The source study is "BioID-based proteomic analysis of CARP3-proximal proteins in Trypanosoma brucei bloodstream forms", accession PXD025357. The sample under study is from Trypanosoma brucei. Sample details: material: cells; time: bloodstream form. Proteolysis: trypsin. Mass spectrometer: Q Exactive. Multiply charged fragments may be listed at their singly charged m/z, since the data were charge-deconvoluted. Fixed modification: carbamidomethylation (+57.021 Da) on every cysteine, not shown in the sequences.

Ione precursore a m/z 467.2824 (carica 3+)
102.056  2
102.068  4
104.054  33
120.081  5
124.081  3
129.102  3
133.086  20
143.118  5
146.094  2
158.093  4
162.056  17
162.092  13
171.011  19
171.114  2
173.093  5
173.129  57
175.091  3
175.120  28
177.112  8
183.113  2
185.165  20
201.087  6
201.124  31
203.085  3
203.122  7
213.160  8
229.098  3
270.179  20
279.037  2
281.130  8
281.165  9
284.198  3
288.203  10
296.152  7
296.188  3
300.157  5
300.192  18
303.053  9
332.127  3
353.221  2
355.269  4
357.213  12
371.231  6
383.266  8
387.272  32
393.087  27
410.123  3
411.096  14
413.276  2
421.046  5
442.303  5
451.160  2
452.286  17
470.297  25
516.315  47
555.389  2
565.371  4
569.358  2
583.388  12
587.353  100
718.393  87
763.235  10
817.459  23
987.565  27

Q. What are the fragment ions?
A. 175.120 y1 +R, 288.203 y2 +L, 387.272 y3 +V, 516.315 y4 +E, 587.353 y5 +A, 718.393 y6 +M, 817.459 y7 +V, 987.565 y9 +GI, 201.124 b2 +SL, 300.192 b3 +V, 413.276 b4 +I, 470.297 b5 +G, 583.388 b6 +I, 158.093 y1-NH3, 183.113 b2-H2O, 452.286 b5-H2O, 565.371 b6-H2O, 173.129 a2, 442.303 a5, 555.389 a6, 143.118 internal IG-CO, 171.114 internal IG, 173.093 internal AE-CO, 175.091 internal MA-CO, 185.165 internal LV-CO, 201.087 internal AE, 203.085 internal MA, 213.160 internal LV, 270.179 internal VIG, 284.198 internal IGI, 300.157 internal AEV, 332.127 internal MAE, 383.266 internal LVIG, 102.056 immonium E, 104.054 immonium M

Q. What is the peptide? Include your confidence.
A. SLVIGIVMAEVLR
P(correct): 0.99

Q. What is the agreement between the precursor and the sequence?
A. From the calculated m/z, 467.2829, an error of -1.1 ppm follows.